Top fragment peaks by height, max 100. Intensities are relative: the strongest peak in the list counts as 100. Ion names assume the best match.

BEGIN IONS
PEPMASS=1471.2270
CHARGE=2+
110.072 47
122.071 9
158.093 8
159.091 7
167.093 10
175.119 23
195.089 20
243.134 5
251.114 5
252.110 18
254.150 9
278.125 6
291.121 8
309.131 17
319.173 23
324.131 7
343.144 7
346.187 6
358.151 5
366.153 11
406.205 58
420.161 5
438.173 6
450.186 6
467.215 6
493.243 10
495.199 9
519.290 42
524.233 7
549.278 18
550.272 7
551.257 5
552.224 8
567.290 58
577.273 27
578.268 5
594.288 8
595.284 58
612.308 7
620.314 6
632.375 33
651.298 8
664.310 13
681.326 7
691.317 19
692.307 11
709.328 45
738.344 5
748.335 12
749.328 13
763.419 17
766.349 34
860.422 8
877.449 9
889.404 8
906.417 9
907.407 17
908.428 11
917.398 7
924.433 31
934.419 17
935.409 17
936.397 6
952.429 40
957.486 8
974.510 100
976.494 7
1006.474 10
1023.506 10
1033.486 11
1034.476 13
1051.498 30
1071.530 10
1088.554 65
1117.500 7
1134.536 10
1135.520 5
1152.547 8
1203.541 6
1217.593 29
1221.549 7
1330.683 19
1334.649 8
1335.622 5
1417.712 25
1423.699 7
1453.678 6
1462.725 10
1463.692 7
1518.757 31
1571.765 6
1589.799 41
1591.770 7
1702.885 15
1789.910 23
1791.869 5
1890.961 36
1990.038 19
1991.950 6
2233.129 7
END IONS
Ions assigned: y1 +R (175.119); y3 +GS (319.173); y4 +S (406.205); y5 +L (519.290); y6 +L (632.375); y7 +M (763.419); y9 +PN (974.510); y10 +N (1088.554); y11 +E (1217.593); y12 +L (1330.683); y13 +S (1417.712); y14 +T (1518.757); y15 +A (1589.799); y16 +L (1702.885); y17 +S (1789.910); y18 +T (1890.961); y19 +V (1990.038); y21 +GW (2233.129); b6 (595.284); b7 +N (709.328); b8 +G (766.349); b9 +W (952.429); b10 +V (1051.498); b11 +T (1152.547); b14 +SLA (1423.699); y1-NH3 (158.093); y9-NH3 (957.486); y10-NH3 (1071.530); b3-H2O (254.150); b6-H2O (577.273); b7-H2O (691.317); b7-NH3 (692.307); b8-H2O (748.335); b8-NH3 (749.328); b9-H2O (934.419); b9-NH3 (935.409); b10-H2O (1033.486); b10-NH3 (1034.476); b11-H2O (1134.536); b11-NH3 (1135.520); b13-H2O (1334.649); a6 (567.290); a9 (924.433); a10 (1023.506); parent-NH3^2 (1462.725); int(GH-CO) (167.093); int(GH) (195.089); int(LE) (243.134); int(HN) (252.110); int(GHN) (309.131); int(EGH) (324.131); int(PNM) (343.144); int(NGW) (358.151); int(GHNG) (366.153); int(EGHN) (438.173); imm H (110.072); imm W (159.091)
Possible peptides:
1) GTLEGHNGWVTSLATSLENPNMLLSGSR: 0.99
Modifications: none; Chemical formula: C125H201N37O43S; Error: -0.2 ppm; Cleavages seen: 20 of 27; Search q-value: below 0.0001; Residues whose order the peaks leave open: G1-H6, P20-N21, G26-S27

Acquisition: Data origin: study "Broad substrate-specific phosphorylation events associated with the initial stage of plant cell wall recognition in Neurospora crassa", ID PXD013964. Taxonomy: Neurospora crassa. The sample: strain: FGSC 2489; genotype: wild type; medium: Vogel's salts, pre-grown on 2% sucrose; treatment: D-galacturonic acid + L-rhamnose; dose: 1 mM each; time: 2 minute. The proteins had been digested by trypsin. The measurements were made on Q Exactive.